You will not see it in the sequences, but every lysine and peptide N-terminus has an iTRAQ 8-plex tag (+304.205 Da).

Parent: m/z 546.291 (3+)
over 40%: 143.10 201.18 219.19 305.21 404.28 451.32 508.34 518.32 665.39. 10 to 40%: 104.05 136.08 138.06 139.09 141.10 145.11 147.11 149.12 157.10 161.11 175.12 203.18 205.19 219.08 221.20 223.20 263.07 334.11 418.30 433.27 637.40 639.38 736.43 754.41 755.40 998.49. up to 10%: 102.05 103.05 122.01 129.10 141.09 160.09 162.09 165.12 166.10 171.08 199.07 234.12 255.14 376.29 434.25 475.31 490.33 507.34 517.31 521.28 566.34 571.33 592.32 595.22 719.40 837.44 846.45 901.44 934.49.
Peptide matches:
* VNFAM(ox)DMGK: confident, 99%
Chemical formula: C57[13C]14H117N17[15N]2O20S2; Matched intensity: 43%; Backbone bonds with an ion: 8 of 8; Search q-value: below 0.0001
Assignments:
451.32: y1
508.34: y2
639.38: y3
754.41: y4
901.44: y5
404.28: b1
518.32: b2
665.39: b3
736.43: b4
998.49: b6
837.44: y5-CH4SO
719.40: b4-NH3
934.49: b6-CH4SO
376.29: a1
490.33: a2
637.40: a3
334.11: internal-AM(ox)D
104.05: Imm-M
305.21: cleaved tag

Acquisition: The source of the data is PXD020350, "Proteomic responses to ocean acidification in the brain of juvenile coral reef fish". Sample source (organism): Acanthochromis polyacanthus. Sample details: material: whole brain; time: juvenile, 5 weeks old; extract: protein, tryptic peptides, SCX fractionated; mixed channels: control and elevated CO2 (short-term, long-term, inter-generational) for sensitive and tolerant parental phenotypes. The digesting enzyme was trypsin. Run on Q Exactive HF.